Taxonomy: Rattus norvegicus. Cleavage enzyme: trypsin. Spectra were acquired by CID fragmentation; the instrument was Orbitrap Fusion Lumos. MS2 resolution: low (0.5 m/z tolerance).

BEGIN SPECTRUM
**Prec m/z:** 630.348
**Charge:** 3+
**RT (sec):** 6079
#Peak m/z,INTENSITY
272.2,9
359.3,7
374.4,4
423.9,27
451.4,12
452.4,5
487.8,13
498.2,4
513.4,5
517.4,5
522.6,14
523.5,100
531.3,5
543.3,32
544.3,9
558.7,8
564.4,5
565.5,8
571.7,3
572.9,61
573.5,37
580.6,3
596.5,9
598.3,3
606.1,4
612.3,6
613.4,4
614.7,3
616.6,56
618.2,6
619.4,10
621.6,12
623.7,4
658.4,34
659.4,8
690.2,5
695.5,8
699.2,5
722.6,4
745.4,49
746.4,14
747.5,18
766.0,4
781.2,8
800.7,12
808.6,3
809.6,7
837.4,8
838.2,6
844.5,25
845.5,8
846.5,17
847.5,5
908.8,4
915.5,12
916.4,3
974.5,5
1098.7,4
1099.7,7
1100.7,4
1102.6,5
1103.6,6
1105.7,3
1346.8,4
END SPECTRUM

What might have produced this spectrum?
(tmtpro)-LSELVQAVSDPSSPR (99%)

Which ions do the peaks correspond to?
272.2,y2
359.3,y3
423.9,b5^2+
487.8,b6^2+
522.6,y10^2+
523.5,b7^2+
543.3,y5
544.3,y5 13C
572.9,b8^2+
616.6,b9^2+
619.4,y12-H2O^2+
658.4,y6
659.4,y6 13C
722.6,b11^2+
745.4,y7
746.4,y7 13C
747.5,b4
766.0,b12^2+
800.7,b13-H2O^2+
809.6,b13^2+
844.5,y8
845.5,y8 13C
846.5,b5
847.5,b5 13C
915.5,y9
916.4,y9 13C
974.5,b6
1346.8,b10

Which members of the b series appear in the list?
b4, b5, b6, b7, b8, b9, b10, b11, b12 and b13.

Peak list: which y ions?
y2, y3, y5, y6, y7, y8, y9 and y10.

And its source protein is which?
Tripeptidyl-peptidase 1 (Tpp1, Q9EQV6), residues 61 to 75.